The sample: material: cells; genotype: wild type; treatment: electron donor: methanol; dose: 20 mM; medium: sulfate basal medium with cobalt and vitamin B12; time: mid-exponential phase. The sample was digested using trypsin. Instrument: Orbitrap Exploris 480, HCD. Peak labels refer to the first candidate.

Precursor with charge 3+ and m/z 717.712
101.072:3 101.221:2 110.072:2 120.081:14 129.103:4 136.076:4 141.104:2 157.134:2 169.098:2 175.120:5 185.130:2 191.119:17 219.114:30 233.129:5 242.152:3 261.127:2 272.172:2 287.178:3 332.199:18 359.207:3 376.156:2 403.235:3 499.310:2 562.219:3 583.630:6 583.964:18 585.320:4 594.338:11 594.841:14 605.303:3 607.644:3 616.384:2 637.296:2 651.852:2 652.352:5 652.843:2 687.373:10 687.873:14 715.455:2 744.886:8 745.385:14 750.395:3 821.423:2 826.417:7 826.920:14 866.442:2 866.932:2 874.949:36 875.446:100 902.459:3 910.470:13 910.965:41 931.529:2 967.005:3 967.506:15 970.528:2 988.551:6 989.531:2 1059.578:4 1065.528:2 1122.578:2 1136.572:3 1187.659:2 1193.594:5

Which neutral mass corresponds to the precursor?
2150.114 Da [(m/z − 1.00728) × 3].

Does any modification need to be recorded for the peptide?
Nope.

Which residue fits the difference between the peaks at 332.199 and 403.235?
A difference of 71.036 is observed; it matches alanine (A), residue mass 71.037.

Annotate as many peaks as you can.
y1 175.120, y4 499.310, y12 1187.659, y12++ 594.338, y13++ 651.852, y14++ 687.373, y15++ 744.886, y16++ 826.417, y17++ 874.949, y18++ 910.470, y19++ 967.005, b2 219.114, b3 332.199, b4 403.235, y17-NH3++ 866.442, a2 191.119, internal-PYDAD 562.219, imm(F) 120.081, imm(Y) 136.076, y12++ isotope 594.841, y14++ isotope 687.873, y15++ isotope 745.385

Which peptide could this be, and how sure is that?
AFIAPYDADFAAAATGVPARR [firm]

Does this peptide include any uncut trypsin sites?
1: after R20.

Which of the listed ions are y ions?
y1, y4, y12, y13, y14, y15, y16, y17, y18 and y19.

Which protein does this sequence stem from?
Thiosulfate reductase (C3Y92_16355, A0A4P6HN92, Solidesulfovibrio carbinolicus), residues 253 to 273.